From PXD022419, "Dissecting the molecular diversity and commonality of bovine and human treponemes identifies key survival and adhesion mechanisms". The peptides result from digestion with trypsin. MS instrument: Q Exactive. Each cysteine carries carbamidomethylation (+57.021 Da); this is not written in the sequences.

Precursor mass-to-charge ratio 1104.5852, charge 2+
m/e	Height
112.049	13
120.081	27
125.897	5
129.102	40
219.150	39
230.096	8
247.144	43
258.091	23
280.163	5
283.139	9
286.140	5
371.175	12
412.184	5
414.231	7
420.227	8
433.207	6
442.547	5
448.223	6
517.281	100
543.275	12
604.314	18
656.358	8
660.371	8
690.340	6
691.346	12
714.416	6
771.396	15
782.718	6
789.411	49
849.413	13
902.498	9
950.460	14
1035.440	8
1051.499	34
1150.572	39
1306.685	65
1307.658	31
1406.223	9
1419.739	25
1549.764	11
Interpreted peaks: 420.227 is y3 +CLK, 517.281 is y4 +P, 604.314 is y5 +S, 691.346 is y6 +S, 849.413 is y8 +GT, 950.460 is y9 +T, 1051.499 is y10 +T, 1150.572 is y11 +V, 1306.685 is y13 +GV, 1419.739 is y14 +I, 247.144 is b2 +VF, 660.371 is b6, 789.411 is b7 +E, 902.498 is b8 +I, 129.102 is y1-H2O, 771.396 is b7-H2O, 219.150 is a2, 230.096 is int(PC-CO), 258.091 is int(PC), 286.140 is int(LGD), 371.175 is int(PCL), 414.231 is int(LGDK), 433.207 is int(FLGD), 120.081 is F immonium
Interpretation: VFLGDKEIGVVTTGTSSPCLK (confidence 0.99)
PTMs: only the fixed ones
Formula: C97H162N24O32S
Monoisotopic mass: 2207.1508 Da
Precursor mass error: +2.3 ppm
Matched intensity: 81%
Bonds covered: 12 of 20
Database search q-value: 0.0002
Neutral mass: 2207.156 Da